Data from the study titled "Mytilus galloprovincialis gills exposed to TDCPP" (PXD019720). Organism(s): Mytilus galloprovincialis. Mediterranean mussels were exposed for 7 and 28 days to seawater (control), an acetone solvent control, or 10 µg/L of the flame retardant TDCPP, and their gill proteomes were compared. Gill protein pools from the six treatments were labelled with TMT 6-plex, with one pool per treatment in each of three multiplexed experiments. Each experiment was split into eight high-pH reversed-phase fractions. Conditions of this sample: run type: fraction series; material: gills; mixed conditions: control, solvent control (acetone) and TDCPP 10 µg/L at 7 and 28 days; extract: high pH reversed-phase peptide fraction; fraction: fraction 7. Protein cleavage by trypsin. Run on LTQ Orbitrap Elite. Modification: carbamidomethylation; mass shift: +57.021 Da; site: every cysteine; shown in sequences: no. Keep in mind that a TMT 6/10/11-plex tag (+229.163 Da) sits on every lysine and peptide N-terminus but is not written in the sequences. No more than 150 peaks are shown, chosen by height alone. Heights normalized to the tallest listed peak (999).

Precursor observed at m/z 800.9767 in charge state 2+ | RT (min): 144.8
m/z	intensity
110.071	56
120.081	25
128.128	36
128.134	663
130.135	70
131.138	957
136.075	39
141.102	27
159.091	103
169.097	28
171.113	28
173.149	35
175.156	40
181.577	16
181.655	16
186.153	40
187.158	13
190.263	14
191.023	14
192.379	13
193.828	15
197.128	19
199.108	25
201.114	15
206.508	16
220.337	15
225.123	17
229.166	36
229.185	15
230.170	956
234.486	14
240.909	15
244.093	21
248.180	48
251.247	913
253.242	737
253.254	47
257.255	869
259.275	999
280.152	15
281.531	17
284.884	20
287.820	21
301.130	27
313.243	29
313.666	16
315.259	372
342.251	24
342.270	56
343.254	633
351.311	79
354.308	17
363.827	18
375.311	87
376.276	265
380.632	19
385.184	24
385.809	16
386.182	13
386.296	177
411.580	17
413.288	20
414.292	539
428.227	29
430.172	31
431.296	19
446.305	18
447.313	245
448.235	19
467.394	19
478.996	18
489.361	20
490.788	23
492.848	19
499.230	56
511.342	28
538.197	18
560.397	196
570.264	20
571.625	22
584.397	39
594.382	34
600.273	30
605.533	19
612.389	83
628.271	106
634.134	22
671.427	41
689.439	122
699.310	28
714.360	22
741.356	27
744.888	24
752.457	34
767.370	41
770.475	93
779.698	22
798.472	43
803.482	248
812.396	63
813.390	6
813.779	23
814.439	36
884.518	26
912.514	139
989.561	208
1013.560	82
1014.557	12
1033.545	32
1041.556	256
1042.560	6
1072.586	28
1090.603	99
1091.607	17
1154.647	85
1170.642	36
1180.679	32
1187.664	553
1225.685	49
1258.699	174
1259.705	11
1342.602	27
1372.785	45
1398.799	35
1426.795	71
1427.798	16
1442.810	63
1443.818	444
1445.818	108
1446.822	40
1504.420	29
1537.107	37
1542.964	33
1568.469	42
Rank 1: LAPTWNELAK (99%)
Modifications: only the fixed ones | Calculated monoisotopic mass: 1599.9390 Da | Bond coverage: 9 of 9 | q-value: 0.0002 | Taxon: Mytilus galloprovincialis | Measured neutral mass: 1599.939 Da | Residues the ladder does not order: none
Annotation: 376.276 y1, 447.313 y2, 560.397 y3, 689.439 y4, 803.482 y5, 989.561 y6, 1090.603 y7, 1187.664 y8, 1258.699 y9, 343.254 b1, 414.292 b2, 511.342 b3, 612.389 b4, 798.472 b5, 912.514 b6, 1041.556 b7, 1154.647 b8, 1225.685 b9, 671.427 y4-H2O, 1170.642 y8-NH3, 594.382 b4-H2O, 315.259 a1, 386.296 a2, 584.397 a4, 770.475 a5, 884.518 a6, 1013.560 a7, 385.184 int. PTW, 430.172 int. WNE, 499.230 int. PTWN, 628.271 int. PTWNE, 741.356 int. PTWNEL, 159.091 immonium W, 230.170 tag ion, 128.128 tag reporter, 128.134 tag reporter, 130.135 tag reporter, 131.138 tag reporter, 1014.557 a7 iso1, 1042.560 b7 iso1, 1091.607 y7 iso1, 1259.705 y9 iso1